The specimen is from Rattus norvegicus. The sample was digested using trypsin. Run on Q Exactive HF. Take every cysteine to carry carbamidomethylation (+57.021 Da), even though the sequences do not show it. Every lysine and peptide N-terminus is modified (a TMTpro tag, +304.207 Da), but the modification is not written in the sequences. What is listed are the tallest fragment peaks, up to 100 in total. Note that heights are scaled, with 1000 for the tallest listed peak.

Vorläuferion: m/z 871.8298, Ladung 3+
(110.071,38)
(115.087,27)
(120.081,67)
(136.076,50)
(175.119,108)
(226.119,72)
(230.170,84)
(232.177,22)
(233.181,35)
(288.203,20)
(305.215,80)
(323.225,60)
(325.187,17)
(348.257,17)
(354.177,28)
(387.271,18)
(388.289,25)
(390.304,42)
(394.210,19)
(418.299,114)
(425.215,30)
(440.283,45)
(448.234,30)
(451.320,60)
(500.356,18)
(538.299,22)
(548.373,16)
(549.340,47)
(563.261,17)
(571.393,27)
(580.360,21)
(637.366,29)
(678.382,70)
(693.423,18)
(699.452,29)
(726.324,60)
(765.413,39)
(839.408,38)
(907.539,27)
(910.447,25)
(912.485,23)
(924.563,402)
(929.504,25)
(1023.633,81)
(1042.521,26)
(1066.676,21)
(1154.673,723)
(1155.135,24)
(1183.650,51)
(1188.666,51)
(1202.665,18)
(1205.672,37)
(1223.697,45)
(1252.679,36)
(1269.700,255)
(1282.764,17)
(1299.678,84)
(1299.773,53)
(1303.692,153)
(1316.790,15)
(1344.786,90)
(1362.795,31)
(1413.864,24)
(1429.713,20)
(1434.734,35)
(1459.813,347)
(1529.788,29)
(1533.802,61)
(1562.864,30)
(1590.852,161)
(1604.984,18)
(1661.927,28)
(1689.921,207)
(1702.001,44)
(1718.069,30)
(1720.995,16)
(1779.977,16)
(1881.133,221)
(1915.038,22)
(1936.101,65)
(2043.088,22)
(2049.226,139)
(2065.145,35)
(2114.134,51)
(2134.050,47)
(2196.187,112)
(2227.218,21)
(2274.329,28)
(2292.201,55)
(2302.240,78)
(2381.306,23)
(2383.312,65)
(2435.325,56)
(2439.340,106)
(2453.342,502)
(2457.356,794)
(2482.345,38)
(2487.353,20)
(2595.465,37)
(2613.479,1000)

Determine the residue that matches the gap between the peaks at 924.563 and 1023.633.
The residue matching the gap of 99.070 is valine (V), residue mass 99.068.

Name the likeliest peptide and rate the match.
IMESFKN(deam)MVPQQALVIR
Conf.: 99%

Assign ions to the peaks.
120.081 imm(F); 175.119 y1; 226.119 int PQ; 288.203 y2; 305.215 whole tag; 325.187 int VPQ; 354.177 int PQQ; 387.271 y3; 390.304 a1; 418.299 b1; 425.215 int PQQA; 500.356 y4; 538.299 int PQQAL; 549.340 b2; 571.393 y5; 637.366 int PQQALV; 678.382 b3; 699.452 y6; 765.413 b4; 907.539 y8-NH3; 912.485 b5; 924.563 y8; 1023.633 y9; 1154.673 y10; 1155.135 b15-NH3++; 1252.679 y11-NH3; 1269.700 y11; 1316.790 a6; 1344.786 b6; 1459.813 b7; 1562.864 a8; 1590.852 b8; 1661.927 a9; 1689.921 b9; 1702.001 y12; 1915.038 b11; 1936.101 y14; 2043.088 b12; 2065.145 y15; 2114.134 b13; 2196.187 y16; 2227.218 b14; 2613.479 p

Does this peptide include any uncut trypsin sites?
1, C-terminal to K6.

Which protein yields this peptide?
Sodium/potassium-transporting ATPase subunit alpha-1 (Atp1a1, P06685), residues 157 to 173 (not unique: other genes encoding it, 1).

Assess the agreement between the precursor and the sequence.
Calculated m/z: 871.8299; error: -0.1 ppm.